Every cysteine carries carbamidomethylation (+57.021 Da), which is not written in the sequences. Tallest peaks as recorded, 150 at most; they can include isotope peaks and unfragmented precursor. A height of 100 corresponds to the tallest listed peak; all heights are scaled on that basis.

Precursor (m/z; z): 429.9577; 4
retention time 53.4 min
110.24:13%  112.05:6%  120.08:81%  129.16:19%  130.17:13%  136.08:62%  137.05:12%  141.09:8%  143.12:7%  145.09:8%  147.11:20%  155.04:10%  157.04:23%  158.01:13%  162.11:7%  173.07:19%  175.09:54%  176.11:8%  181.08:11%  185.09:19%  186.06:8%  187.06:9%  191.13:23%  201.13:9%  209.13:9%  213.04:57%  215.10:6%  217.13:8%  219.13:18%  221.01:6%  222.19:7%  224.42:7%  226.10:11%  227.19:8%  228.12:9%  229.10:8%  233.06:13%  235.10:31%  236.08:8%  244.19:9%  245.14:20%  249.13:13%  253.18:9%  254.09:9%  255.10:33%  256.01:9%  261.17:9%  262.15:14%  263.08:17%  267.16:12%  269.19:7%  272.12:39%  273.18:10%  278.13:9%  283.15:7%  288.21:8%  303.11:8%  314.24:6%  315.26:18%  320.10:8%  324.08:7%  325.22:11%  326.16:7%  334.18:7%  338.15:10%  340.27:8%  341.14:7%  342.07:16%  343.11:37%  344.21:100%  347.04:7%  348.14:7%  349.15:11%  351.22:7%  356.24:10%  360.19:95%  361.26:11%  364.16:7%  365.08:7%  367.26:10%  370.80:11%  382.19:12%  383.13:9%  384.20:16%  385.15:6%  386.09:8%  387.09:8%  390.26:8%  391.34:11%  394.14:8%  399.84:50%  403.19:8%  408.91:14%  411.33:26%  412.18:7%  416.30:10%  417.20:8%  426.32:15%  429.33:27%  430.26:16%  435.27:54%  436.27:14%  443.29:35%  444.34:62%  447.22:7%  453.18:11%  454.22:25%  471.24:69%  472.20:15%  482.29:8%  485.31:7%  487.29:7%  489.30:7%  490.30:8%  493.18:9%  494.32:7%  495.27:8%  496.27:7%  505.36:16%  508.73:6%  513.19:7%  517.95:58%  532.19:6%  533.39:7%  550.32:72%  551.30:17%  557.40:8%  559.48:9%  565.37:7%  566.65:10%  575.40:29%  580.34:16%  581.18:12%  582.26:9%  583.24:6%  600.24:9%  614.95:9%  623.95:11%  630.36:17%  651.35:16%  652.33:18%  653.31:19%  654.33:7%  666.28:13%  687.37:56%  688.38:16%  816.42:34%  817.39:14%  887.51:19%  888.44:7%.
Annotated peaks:
  120.08 immonium F
  175.09 y1
  244.19 a2
  254.09 b2-H2O
  255.10 b2-NH3
  272.12 b2
  288.21 y2
  325.22 b3-H2O
  343.11 b3
  344.21 y5++
  435.27 y3
  436.27 y3 M+1
  444.34 y7++
  454.22 b4-NH3
  471.24 b4
  472.20 b4 M+1
  517.95 y8++
  550.32 y4
  575.40 y9++ or b10-H2O++
  623.95 y10++
  666.28 b6-NH3
  687.37 y5
  688.38 y5 M+1
  816.42 y6
  817.39 y6 M+1
  887.51 y7
  888.44 y7 M+1
Best match: DRAQPDFAEHDFLR (confidence 99%)
Monoisotopic mass: 1715.8016 Da | Matched intensity: 38% | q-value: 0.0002 | Neutral mass: 1715.802 Da

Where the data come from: The study's record names Rhizobium sp. Leaf68 and Sphingomonas sp. Leaf257. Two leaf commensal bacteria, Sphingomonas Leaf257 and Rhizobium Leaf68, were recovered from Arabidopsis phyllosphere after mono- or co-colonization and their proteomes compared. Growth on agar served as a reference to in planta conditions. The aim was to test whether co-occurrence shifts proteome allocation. Proteolysis was carried out with trypsin. Data were collected with HCD fragmentation on Orbitrap Fusion. The fragment scans are low resolution (about ±0.5 m/z).